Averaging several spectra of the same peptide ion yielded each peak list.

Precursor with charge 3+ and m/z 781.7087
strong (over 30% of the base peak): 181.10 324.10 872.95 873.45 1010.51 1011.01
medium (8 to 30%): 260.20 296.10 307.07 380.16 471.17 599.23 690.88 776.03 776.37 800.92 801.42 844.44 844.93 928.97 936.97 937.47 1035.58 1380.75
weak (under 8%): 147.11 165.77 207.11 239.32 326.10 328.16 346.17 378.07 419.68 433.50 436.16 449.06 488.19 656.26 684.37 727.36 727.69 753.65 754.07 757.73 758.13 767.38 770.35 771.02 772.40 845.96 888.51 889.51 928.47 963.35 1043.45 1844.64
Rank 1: YC(cam)FQGSGYPFTFGGGTKVEIK
Confidence in the match: very strong, 99%
Alternative assignments: none
Chemical formula: C109H155N25O31S; Calculated mass: 2342.1042 Da; Matched intensity: 83%
Fragment assignments: 147.11 -> y1, 260.20 -> y2, 296.10 -> a2, 324.10 -> b2, 328.16 -> int. PFT-H2O, 346.17 -> int. PFT, 436.16 -> int. C(cam)FQ, 471.17 -> b3, 599.23 -> b4, 656.26 -> b5, 690.88 -> y13^2+, 727.36 -> y20^3+, 727.69 -> y20^3+ iso1, 772.40 -> y14^2+, 776.03 -> precursor-NH3^3+, 776.37 -> precursor-NH3^3+ iso1, 800.92 -> y15^2+, 801.42 -> y15^2+ iso1, 844.44 -> y16^2+, 844.93 -> y16^2+ iso1, 872.95 -> y17^2+, 873.45 -> y17^2+ iso1, 888.51 -> y9, 928.47 -> y18-NH3^2+, 928.97 -> y18-NH3^2+ iso1, 936.97 -> y18^2+, 937.47 -> y18^2+ iso1, 963.35 -> b8, 1010.51 -> y19^2+, 1011.01 -> y19^2+ iso1, 1035.58 -> y10, 1380.75 -> y13

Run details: The method of fragmentation was HCD.